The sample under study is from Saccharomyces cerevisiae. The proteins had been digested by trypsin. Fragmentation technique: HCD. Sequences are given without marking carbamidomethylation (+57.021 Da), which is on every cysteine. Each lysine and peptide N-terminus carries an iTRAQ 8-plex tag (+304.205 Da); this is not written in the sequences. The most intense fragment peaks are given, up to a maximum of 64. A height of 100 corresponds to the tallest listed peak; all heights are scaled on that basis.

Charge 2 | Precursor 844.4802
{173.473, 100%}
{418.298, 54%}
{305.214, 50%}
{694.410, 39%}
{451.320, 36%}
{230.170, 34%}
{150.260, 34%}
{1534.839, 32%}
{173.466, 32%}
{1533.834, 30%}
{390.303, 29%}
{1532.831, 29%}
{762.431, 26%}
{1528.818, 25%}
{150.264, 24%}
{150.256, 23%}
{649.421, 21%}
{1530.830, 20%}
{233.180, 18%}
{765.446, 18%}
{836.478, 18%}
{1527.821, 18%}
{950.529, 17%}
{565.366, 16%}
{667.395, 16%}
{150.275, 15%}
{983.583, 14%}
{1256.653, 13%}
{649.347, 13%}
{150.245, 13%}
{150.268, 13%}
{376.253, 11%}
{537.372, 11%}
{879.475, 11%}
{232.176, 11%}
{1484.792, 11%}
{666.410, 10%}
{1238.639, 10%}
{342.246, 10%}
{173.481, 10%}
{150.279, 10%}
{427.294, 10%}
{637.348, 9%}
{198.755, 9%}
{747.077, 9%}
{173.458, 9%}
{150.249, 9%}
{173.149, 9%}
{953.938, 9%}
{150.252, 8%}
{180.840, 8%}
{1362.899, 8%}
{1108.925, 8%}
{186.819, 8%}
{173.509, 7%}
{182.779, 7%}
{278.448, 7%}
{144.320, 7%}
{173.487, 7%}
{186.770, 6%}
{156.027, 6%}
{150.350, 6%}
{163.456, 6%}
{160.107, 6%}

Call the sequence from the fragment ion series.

Given a precursor m/z of 844.4802 and a charge of 2+, the neutral mass equals 1686.946 Da.

b series | from N-terminus | start H+ (1.007):
b1 418.298: +417.291 = L/I with the terminal +304.21
b2 565.366: +147.068 = F
b3 694.410: +129.044 = E
b4 765.446: +71.036 = A
b5 836.478: +71.032 = A
b6 950.529: +114.051 = N
What is left from the last b ion to MH+ less water: 719.41 = a gap that this step does not resolve

From these steps alone: LFEAAN{719.41}. L is written for L/I.

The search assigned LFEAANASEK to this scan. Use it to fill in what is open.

The gap of 719.41 is ASEK(+304.21), calculated 719.412.
Total: 1686.940 Da calculated, 1686.946 Da from the precursor.

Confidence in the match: 0.99
Peak annotations: {"y1 +K": 451.320, "y3 +SE": 667.395, "b1 +L": 418.298, "b2 +F": 565.366, "b3 +E": 694.410, "b4 +A": 765.446, "b5 +A": 836.478, "b6 +N": 950.529, "a1": 390.303, "a2": 537.372, "a3": 666.410, "tag ion": 305.214}